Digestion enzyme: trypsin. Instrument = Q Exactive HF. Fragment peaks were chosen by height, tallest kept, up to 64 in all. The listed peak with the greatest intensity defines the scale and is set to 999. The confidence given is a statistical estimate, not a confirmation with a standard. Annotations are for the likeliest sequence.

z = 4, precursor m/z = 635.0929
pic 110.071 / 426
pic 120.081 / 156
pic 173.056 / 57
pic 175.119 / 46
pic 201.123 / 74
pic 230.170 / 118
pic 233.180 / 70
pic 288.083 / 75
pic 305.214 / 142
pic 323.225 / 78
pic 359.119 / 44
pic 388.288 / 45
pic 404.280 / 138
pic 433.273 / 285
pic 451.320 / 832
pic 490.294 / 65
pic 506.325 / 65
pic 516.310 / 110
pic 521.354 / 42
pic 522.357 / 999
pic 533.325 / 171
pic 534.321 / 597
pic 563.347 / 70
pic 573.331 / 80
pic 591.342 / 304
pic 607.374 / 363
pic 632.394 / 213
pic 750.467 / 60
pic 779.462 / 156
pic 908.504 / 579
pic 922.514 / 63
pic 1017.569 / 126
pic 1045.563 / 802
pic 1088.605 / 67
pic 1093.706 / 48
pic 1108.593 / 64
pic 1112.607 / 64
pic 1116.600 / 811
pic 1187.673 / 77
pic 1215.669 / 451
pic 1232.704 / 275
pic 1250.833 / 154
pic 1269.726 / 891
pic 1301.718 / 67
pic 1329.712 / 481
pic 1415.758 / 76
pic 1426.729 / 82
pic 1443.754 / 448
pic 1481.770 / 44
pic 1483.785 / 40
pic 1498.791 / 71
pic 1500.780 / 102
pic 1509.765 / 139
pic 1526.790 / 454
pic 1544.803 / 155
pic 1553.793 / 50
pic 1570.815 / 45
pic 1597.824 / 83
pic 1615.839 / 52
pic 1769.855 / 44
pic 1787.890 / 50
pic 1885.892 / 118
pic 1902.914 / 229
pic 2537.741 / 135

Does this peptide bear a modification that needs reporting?
Reportable modification: yes; a TMTpro tag on the N-terminus and a TMTpro tag on K18.

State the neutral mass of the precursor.
Neutral mass = 4 × (m/z − 1.00728) = 2536.342 Da.

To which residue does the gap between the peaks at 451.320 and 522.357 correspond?
Between the peaks lies a gap of 71.037, matching alanine (A), for which the residue mass is 71.037.

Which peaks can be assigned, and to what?
451.320 = y(1) +K[+304.2071], 522.357 = y(2) +A, 750.467 = y(4) +DL, 922.514 = y(6) +GD, 404.280 = b(1) +[+304.2071]-V, 533.325 = b(2) +E, 632.394 = b(3) +V, 779.462 = b(4) +F, 908.504 = b(5) +E, 1045.563 = b(6) +H, 1116.600 = b(7) +A, 1215.669 = b(8) +V, 1329.712 = b(9) +N, 1443.754 = b(10) +N, 1544.803 = b(11) +T, 1615.839 = b(12) +A, 1787.890 = b(14) +GD, 1902.914 = b(15) +D, 1426.729 = b(10)-17, 1526.790 = b(11)-18, 1597.824 = b(12)-18, 1885.892 = b(15)-17, 1017.569 = a(6), 1088.605 = a(7), 1187.673 = a(8), 1301.718 = a(9), 1415.758 = a(10), 173.056 = GD internal, 288.083 = GDD internal, 359.119 = AGDD internal, 110.071 = imm H, 120.081 = imm F, 305.214 = tag ion

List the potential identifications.
[+304.2071]-VEVFEHAVNNTAGDDLAK[+304.2071]
Match confidence: 99%
Other contenders: nothing close

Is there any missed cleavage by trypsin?
None.

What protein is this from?
Serine/threonine-protein kinase mTOR (Mtor, P42346), residues 2284 to 2301.

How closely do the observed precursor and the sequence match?
Using the theoretical m/z of 635.0927, one obtains an error of +0.2 ppm.